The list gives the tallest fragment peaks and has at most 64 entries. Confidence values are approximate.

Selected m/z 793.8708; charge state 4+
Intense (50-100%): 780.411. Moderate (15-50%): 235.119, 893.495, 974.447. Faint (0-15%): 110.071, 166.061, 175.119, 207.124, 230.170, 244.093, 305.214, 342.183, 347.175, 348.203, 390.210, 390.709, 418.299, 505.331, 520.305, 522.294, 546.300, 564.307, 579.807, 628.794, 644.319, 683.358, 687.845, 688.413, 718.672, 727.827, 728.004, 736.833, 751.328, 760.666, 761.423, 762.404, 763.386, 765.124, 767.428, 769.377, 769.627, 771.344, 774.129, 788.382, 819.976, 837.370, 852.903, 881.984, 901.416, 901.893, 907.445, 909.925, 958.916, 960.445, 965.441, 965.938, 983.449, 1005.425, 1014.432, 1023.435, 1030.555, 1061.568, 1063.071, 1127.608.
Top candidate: [TMTpro]-LSPERSS[Phospho]DSESNENEPHLPHGVSQR (confidence 0.50); [TMTpro]-LSPERS[Phospho]SDSESNENEPHLPHGVSQR (confidence 0.45)
The doubt is over which residue is modified.
Precursor neutral mass: 3171.454 Da
What each peak is, taking the likeliest candidate:
m/z 175.119: y1
m/z 390.210: y3
m/z 546.300: y5
m/z 683.358: y6
m/z 342.183: y6²⁺
m/z 780.411: y7
m/z 390.709: y7²⁺
m/z 893.495: y8
m/z 1030.555: y9
m/z 1127.608: y10
m/z 564.307: y10²⁺
m/z 418.299: b1
m/z 505.331: b2
m/z 628.794: b8²⁺
m/z 736.833: b10²⁺
m/z 837.370: b12²⁺
m/z 901.893: b13²⁺
m/z 958.916: b14²⁺
m/z 1023.435: b15²⁺
m/z 760.666: b17³⁺
m/z 762.404: y7-H2O
m/z 763.386: y7-NH3
m/z 522.294: b7-H3PO4²⁺
m/z 579.807: b8-H3PO4²⁺
m/z 687.845: b10-H3PO4²⁺
m/z 727.827: b10-H2O²⁺
m/z 771.344: b11-H2O²⁺
m/z 788.382: b12-H3PO4²⁺
m/z 852.903: b13-H3PO4²⁺
m/z 909.925: b14-H3PO4²⁺
m/z 974.447: b15-H3PO4²⁺
m/z 1014.432: b15-H2O²⁺
m/z 769.377: p-H3PO4⁴⁺
m/z 207.124: internal-PH-CO
m/z 235.119: internal-PH
m/z 244.093: internal-NE
m/z 348.203: internal-PHL
m/z 110.071: H immonium
m/z 305.214: tag ion
m/z 769.627: p-H3PO4⁴⁺ 13C

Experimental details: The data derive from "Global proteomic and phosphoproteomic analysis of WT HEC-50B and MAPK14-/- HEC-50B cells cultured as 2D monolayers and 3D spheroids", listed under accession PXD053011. Species sampled: Homo sapiens. Proteins were proteolysed with trypsin. Spectra were acquired by HCD fragmentation; the instrument was Orbitrap Exploris 480.